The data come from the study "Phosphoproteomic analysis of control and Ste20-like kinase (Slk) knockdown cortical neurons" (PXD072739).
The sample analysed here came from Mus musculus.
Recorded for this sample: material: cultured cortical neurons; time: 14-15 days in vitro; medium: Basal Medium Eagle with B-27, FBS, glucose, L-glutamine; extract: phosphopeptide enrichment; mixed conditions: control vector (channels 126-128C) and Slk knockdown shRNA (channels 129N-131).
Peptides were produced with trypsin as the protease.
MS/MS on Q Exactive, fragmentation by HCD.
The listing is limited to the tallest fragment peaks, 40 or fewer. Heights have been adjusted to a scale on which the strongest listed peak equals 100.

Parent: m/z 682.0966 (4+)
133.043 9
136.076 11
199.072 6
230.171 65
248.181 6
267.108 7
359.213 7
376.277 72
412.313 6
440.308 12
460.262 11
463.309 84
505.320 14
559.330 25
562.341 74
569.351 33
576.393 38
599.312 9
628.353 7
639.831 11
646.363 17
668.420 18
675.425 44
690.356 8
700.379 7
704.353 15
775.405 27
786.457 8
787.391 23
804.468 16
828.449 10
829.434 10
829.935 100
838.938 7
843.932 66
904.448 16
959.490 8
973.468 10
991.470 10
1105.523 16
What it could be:
- (tmt)-PIEVC(cam)MYREPS(ph)LHEIGEK(tmt)	almost certain
Chemical formula: C111[13C]8H192N27[15N]2O37PS2 | Mass error: +5.5 ppm | Protein match: Fibroblast growth factor 12 (Fgf12, P61329) | Residues: 202-219 | Taxon: Mus musculus | Neutral mass: 2724.357 Da
Assigned peaks: 376.277 y1; 505.320 y2; 562.341 y3; 675.425 y4; 804.468 y5; 440.308 b2; 569.351 b3; 668.420 b4; 828.449 b5; 959.490 b6; 639.831 b8^2+; 704.353 b9^2+; 786.457 y5-H2O; 787.391 b11-H3PO4^2+; 843.932 b12-H3PO4^2+; 412.313 a2; 267.108 HE internal; 133.043 imm(C(cam)); 136.076 imm(Y); 230.171 cleaved tag